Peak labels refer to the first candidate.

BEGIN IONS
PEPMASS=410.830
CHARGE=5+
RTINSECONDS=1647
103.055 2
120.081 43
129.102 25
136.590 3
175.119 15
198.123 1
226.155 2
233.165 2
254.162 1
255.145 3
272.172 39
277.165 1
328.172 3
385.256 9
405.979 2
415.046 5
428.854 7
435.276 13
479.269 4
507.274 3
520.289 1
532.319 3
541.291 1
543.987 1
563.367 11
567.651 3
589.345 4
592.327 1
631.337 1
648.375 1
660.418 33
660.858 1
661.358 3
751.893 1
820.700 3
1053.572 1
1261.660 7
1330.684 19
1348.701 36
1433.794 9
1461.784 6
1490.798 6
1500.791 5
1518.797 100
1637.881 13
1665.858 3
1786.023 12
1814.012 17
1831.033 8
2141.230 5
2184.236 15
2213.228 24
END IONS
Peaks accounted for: 1518.797 b14 | 120.081 imm(F) | 272.172 y2 | 1348.701 b12 | 1330.684 b12-H2O | 175.119 y1 | 1637.881 a15 | 385.256 y3 | 1433.794 a13 | 1261.660 b11 | 1461.784 b13 | 1500.791 b14-H2O | 589.345 y5 | 1665.858 b15 | 136.590 y2^2 | 255.145 y2-NH3 | 532.319 y4 | 254.162 y2-H2O | 631.337 b11^2
Proposed sequence: SHRKFSAPRHGSLGFLPR
Chance of being right: 90%
Also possible: nothing close
Modified residues: none
Formula: C92H144N32O22
Matched intensity: 59%
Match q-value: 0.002
Precursor neutral mass: 2049.114 Da

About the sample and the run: The sample material stems from Mus musculus. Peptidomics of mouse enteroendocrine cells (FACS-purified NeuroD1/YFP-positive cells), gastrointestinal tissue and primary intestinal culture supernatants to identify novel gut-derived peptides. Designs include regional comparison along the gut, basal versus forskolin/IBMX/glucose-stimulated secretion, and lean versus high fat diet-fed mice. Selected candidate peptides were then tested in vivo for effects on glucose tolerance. The peptides under study were measured in the absence of a protease digestion step. Spectra from Q Exactive.